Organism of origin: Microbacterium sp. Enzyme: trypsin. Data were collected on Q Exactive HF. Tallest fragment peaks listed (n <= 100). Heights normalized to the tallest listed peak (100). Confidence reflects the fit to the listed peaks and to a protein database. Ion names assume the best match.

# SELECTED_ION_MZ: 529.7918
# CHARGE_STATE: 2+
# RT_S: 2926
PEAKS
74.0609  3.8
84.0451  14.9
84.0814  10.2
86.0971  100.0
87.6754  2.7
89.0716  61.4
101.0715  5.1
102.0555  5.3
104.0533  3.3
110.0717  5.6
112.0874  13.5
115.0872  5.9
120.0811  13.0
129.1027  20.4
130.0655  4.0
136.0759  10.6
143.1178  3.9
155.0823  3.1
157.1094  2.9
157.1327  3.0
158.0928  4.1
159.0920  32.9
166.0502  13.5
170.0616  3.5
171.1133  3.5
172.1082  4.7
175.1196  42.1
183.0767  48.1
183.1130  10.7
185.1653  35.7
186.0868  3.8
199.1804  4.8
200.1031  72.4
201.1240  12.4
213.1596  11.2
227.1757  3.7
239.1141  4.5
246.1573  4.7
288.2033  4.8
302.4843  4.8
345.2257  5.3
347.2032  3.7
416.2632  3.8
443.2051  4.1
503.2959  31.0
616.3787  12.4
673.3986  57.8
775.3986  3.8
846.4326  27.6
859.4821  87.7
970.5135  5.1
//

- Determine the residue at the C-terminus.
  R (arginine).

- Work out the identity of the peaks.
    84.05 imm Q-17
  86.10 imm L/I
  101.07 imm Q
  112.09 imm R-17
  143.12 int(GI-28)
  157.11 y1-18
  158.09 y1-17
  159.09 imm W
  171.11 int(GI)
  172.11 a2
  175.12 y1
  183.08 b2-17
  183.11 int(IS-18)
  200.10 b2
  201.12 int(IS)
  246.16 y2
  345.23 y3
  416.26 y4
  443.21 b4
  503.30 y5
  616.38 y6
  673.40 y7
  859.48 y8
  970.51 y9-17

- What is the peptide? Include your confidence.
  1. AQWGISAVAR (confidence 99%)

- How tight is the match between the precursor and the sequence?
  Computed m/z 529.7907, giving +2.0 ppm error.

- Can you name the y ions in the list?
  y1, y2, y3, y4, y5, y6, y7 and y8.

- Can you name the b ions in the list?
  b2 and b4.

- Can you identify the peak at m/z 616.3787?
  m/z 616.3787 is due to y6, that is, the last 6 residues (ISAVAR), charge 1+.